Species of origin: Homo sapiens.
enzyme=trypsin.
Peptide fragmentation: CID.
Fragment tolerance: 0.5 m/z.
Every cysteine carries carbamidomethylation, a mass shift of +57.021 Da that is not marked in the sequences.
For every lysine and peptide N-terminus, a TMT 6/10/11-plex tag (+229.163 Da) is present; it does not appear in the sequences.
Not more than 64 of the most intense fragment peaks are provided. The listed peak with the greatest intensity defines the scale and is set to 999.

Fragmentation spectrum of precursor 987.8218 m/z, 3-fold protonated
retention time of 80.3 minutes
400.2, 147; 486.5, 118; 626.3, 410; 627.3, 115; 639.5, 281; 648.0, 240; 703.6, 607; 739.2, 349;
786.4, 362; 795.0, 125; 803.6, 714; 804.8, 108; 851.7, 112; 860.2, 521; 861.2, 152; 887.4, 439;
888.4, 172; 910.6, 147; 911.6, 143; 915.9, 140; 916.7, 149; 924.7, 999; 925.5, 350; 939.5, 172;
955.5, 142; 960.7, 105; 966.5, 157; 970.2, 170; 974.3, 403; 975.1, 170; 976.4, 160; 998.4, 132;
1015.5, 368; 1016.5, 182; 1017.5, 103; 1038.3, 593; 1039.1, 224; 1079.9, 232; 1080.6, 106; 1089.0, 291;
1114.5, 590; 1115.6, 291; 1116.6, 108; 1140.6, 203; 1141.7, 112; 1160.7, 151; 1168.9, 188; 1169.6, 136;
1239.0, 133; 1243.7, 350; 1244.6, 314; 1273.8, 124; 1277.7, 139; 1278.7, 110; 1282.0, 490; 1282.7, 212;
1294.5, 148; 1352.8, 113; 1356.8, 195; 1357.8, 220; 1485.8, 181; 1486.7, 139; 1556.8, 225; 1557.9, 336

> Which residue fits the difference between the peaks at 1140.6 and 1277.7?
Observed 137.1, residue mass 137.1, matched to histidine (H).

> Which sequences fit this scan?
QQPLGWSNHQAELEVQTCPEPQR, firm, 99%

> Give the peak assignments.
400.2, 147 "y3"; 486.5, 118 "none"; 626.3, 410 "y5"; 627.3, 115 "y5 iso1"; 639.5, 281 "b9^2+"; 648.0, 240 "none"; 703.6, 607 "b10^2+"; 739.2, 349 "b11^2+";
786.4, 362 "y6"; 795.0, 125 "none"; 803.6, 714 "b12^2+"; 804.8, 108 "none"; 851.7, 112 "none"; 860.2, 521 "b13^2+"; 861.2, 152 "none"; 887.4, 439 "y7";
888.4, 172 "y7 iso1"; 910.6, 147 "none"; 911.6, 143 "none"; 915.9, 140 "b14-NH3^2+ or b14-H2O^2+"; 916.7, 149 "none"; 924.7, 999 "b14^2+"; 925.5, 350 "none"; 939.5, 172 "b6";
955.5, 142 "none"; 960.7, 105 "none"; 966.5, 157 "none"; 970.2, 170 "none"; 974.3, 403 "b15^2+"; 975.1, 170 "none"; 976.4, 160 "none"; 998.4, 132 "y8-NH3";
1015.5, 368 "y8"; 1016.5, 182 "y8 iso1"; 1017.5, 103 "none"; 1038.3, 593 "b16^2+"; 1039.1, 224 "none"; 1079.9, 232 "none"; 1080.6, 106 "none"; 1089.0, 291 "b17^2+";
1114.5, 590 "y9"; 1115.6, 291 "y9 iso1"; 1116.6, 108 "none"; 1140.6, 203 "b8"; 1141.7, 112 "b8 iso1"; 1160.7, 151 "none"; 1168.9, 188 "b18^2+"; 1169.6, 136 "none";
1239.0, 133 "y21^2+"; 1243.7, 350 "y10"; 1244.6, 314 "y10 iso1"; 1273.8, 124 "none"; 1277.7, 139 "b9"; 1278.7, 110 "b9 iso1"; 1282.0, 490 "b20^2+"; 1282.7, 212 "none";
1294.5, 148 "none"; 1352.8, 113 "none"; 1356.8, 195 "y11"; 1357.8, 220 "none"; 1485.8, 181 "y12"; 1486.7, 139 "y12 iso1"; 1556.8, 225 "y13"; 1557.9, 336 "none"